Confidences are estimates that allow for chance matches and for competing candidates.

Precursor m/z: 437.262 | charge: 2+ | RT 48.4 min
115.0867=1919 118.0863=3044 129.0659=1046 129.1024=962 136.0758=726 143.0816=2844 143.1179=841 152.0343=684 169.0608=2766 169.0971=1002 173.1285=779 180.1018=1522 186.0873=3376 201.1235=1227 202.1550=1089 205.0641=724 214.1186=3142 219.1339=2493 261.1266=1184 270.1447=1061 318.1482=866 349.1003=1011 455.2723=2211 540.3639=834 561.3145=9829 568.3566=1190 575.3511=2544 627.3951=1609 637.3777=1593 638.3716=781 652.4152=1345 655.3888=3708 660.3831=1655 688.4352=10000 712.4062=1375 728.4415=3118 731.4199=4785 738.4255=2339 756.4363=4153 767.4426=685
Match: GQLRLSTV
Confidence in the match: almost certain
PTMs: none
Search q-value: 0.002
Measured neutral mass: 872.509 Da
Residues the ladder does not order: G1-Q2
Fragment assignments:
115.0867=1919(?) 118.0863=3044(y1) 129.0659=1046(?) 129.1024=962(?) 136.0758=726(?) 143.0816=2844(?) 143.1179=841(?) 152.0343=684(?) 169.0608=2766(b2-NH3) 169.0971=1002(?) 173.1285=779(?) 180.1018=1522(?) 186.0873=3376(b2) 201.1235=1227(y2-H2O) 202.1550=1089(?) 205.0641=724(?) 214.1186=3142(?) 219.1339=2493(y2) 261.1266=1184(?) 270.1447=1061(?) 318.1482=866(?) 349.1003=1011(?) 455.2723=2211(b4) 540.3639=834(a5) 561.3145=9829(?) 568.3566=1190(b5) 575.3511=2544(y5) 627.3951=1609(a6) 637.3777=1593(b6-H2O) 638.3716=781(?) 652.4152=1345(?) 655.3888=3708(b6) 660.3831=1655(?) 688.4352=10000(y6) 712.4062=1375(?) 728.4415=3118(a7) 731.4199=4785(?) 738.4255=2339(b7-H2O) 756.4363=4153(b7) 767.4426=685(?)
Probably mixed in: AAAVPRAAF (2+, m/z 437.25): 143.0816 b2; 214.1186 b3; 561.3145 y5; 660.3831 y6; 731.4199 y7

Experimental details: The biological material was derived from Homo sapiens. The peptides went into the measurement without being digested by a protease. The peptide ions were fragmented by HCD; the mass spectrometer was Orbitrap Fusion Lumos.